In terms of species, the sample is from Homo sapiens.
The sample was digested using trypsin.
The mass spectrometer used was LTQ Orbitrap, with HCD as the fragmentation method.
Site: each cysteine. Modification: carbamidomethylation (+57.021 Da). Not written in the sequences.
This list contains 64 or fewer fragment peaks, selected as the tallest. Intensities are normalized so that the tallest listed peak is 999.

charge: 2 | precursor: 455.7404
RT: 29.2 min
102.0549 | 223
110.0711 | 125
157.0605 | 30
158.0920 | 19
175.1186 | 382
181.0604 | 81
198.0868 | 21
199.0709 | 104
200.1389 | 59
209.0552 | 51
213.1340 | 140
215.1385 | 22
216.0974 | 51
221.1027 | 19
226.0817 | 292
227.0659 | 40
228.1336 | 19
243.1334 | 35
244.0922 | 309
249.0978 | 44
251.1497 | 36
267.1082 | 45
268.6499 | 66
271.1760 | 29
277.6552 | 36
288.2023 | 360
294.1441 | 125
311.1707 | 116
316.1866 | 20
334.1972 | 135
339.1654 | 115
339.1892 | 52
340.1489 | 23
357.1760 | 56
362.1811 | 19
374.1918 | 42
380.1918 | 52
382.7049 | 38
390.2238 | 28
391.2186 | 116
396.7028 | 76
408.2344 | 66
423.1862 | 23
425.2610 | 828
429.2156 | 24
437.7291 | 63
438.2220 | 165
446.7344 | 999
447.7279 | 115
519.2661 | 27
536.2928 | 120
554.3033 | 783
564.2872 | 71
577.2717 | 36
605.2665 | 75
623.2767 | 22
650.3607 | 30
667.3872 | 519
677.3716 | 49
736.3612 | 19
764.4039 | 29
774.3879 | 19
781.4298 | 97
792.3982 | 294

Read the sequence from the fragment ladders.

The precursor at m/z 455.7404 with charge 2+ has a neutral mass of 909.466 Da.

The y series goes from the C-terminus, and its starting value is water plus a proton (19.018):
y1 175.1186: +156.1008 = R
y2 288.2023: +113.0837 = L/I
y3 425.2610: +137.0587 = H
y4 554.3033: +129.0423 = E
y5 667.3872: +113.0839 = L/I
y6 781.4298: +114.0426 = N
From: last y ion; to: whole peptide (MH+); difference: 129.04 = E

b series, reading in from the N-terminus, initial value a proton (1.007):
b2 244.0922: +243.0849 = possibly D + Q, or E + N, or G + W
b3 357.1760: +113.0838 = L/I
b5 623.2767: +266.1007 = possibly E + H
b6 736.3612: +113.0845 = L/I
Between the last b ion and the whole peptide (MH+ - H2O): 156.10 = R

The peptide comes out as ENLEHLR, calculated mass 909.467 Da. The masses do not tell L from I, so that choice is not read from the ladders.

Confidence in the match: high, 99%
Peaks accounted for: prec-H2O(2+) (446.7344) | y3 (425.2610) | y4 (554.3033) | y5 (667.3872) | y1 (175.1186) | y2 (288.2023) | b2 (244.0922) | b2-H2O (226.0817) | a1 (102.0549) | y5(2+) (334.1972) | Imm-H (110.0711) | y4-H2O (536.2928) | y6(2+) (391.2186) | b3-H2O (339.1654) | y6 (781.4298) | b5-H2O (605.2665) | y3-NH3 (408.2344) | y4-H2O(2+) (268.6499) | internal NL-CO (200.1389) | b3 (357.1760) | internal LEH (380.1918) | a2 (216.0974) | internal EH (267.1082) | internal EH-H2O (249.0978) | b2-NH3 (227.0659) | y6-NH3(2+) (382.7049) | internal HL (251.1497) | y4(2+) (277.6552) | internal LE (243.1334) | y5-NH3 (650.3607) | y2-NH3 (271.1760) | y6-NH3 (764.4039) | b3-NH3 (340.1489) | internal LE-CO (215.1385) | b5 (623.2767) | internal LEH-H2O (362.1811) | y1-NH3 (158.0920) | b6 (736.3612) | internal NL (228.1336)